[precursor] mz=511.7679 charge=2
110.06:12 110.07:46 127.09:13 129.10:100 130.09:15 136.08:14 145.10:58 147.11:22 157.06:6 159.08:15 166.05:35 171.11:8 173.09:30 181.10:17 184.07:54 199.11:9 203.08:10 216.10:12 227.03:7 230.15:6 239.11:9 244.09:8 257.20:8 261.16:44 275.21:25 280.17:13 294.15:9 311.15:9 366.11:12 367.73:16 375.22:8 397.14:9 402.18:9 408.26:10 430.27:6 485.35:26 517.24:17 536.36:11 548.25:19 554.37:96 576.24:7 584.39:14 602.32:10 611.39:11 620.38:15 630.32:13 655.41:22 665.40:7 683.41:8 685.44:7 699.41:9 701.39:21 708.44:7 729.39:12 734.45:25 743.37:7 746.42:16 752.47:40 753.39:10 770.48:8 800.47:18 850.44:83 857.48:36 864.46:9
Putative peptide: SADSRIVKM[Oxidation]
Conf.: 90%
Close rivals: none
Chemical formula: C41H75N13O15S | Theoretical neutral mass: 1021.5226 Da | Mass error: -1.4 ppm | Intensity explained: 17% | Cleavages seen: 6 of 8 | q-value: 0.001
Fragment annotation:
166.05,y1
294.15,y2
375.22,y6++
864.46,y7
159.08,b2
517.24,b5
630.32,b6
729.39,b7
857.48,b8
230.15,y2-CH4SO
685.44,y6-CH4SO
800.47,y7-CH4SO
602.32,a6
701.39,a7

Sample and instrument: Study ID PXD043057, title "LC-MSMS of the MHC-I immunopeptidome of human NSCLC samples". Sample origin: Homo sapiens. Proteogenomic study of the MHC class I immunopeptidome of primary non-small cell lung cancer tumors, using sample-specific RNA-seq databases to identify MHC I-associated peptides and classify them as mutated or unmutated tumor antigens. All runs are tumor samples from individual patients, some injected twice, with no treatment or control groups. The sample: material: lung tumor tissue; clinical group: non-small cell lung carcinoma; extract: MHC class I immunoprecipitation (W6/32), eluted peptides. Protease treatment was omitted before the peptides were measured. Instrument for these spectra: orbitrap.